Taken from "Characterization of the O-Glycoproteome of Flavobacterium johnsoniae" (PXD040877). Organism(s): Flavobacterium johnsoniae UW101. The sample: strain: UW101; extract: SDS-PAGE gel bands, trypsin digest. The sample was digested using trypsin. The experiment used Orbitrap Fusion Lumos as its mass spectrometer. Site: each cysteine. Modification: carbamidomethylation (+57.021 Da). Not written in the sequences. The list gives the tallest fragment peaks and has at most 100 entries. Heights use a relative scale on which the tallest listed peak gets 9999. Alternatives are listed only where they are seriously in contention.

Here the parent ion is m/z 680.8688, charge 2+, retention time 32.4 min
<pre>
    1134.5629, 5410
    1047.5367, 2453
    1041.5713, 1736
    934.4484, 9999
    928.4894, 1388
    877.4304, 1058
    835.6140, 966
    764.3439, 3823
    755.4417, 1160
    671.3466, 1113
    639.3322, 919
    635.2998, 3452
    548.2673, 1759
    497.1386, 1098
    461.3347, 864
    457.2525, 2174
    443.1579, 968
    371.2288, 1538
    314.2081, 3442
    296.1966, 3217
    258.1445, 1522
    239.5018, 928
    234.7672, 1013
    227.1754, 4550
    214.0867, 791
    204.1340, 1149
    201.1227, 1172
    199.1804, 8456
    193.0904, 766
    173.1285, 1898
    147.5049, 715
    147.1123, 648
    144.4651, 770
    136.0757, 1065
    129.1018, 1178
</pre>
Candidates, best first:
1) LISLGIESGTADGK: 99%
Mods: none; Monoisotopic mass: 1359.7246 Da; Mass error: -1.1 ppm; Share of listed intensity explained: 75%; Taxon: Flavobacterium johnsoniae; Neutral mass: 1359.723 Da; Residues whose order the peaks leave open: G9-D12
Peak identities:
129.1018 y1-H2O
147.1123 y1
173.1285 internal-IS-CO
199.1804 a2
201.1227 internal-IS
204.1340 y2
227.1754 b2
258.1445 internal-SLG
296.1966 b3-H2O
314.2081 b3
371.2288 internal-ISLG
548.2673 y6
635.2998 y7
764.3439 y8
877.4304 y9
934.4484 y10
1047.5367 y11
1134.5629 y12